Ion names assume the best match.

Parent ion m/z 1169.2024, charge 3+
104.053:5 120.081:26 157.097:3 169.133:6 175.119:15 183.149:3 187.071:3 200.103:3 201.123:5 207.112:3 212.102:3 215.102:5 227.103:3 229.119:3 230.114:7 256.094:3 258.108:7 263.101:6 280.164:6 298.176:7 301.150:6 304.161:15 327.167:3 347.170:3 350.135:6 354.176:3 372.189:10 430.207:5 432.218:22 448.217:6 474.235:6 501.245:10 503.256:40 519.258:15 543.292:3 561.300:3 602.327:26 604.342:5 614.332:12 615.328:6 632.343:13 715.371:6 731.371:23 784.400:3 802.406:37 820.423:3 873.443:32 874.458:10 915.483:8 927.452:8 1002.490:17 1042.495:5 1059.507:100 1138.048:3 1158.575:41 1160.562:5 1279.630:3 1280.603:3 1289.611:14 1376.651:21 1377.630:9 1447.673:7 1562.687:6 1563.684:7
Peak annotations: 175.12: y1, 304.16: y2, 432.22: y3, 503.26: y4, 602.33: y5, 731.37: y6, 802.41: y7, 873.44: y8, 1002.49: y9, 1059.51: y10, 1158.58: y11, 1289.61: y12, 1376.65: y13, 1447.67: y14, 230.11: b3, 301.15: b4, 372.19: b5, 519.26: b6, 632.34: b7, 820.42: b9, 1279.63: b13, 784.40: y7-H2O, 1042.50: y10-NH3, 212.10: b3-H2O, 354.18: b5-H2O, 501.25: b6-H2O, 614.33: b7-H2O, 715.37: b8-H2O, 915.48: b10-H2O, 1377.63: b14-NH3, 1563.68: b16-NH3, 604.34: a7, 157.10: int(VG), 187.07: int(GE), 200.10: int(AQ), 201.12: int(SL), 229.12: int(EV), 258.11: int(QE), 263.10: int(FD), 347.17: int(GAAF), 350.14: int(SFD), 104.05: imm(M), 120.08: imm(F)
Interpretation: ATGAAFITSLTNMDGEESFDASMVGEAAEVAQER
Certainty: 0.90
Mods: none
Molecular formula: C146H229N39O57S2
Explained intensity: 85%
Measured neutral mass: 3504.585 Da

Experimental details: The sample was obtained from Drosophila melanogaster. The proteins had been digested by trypsin. The instrument in this experiment was Q Exactive; ions were fragmented by HCD.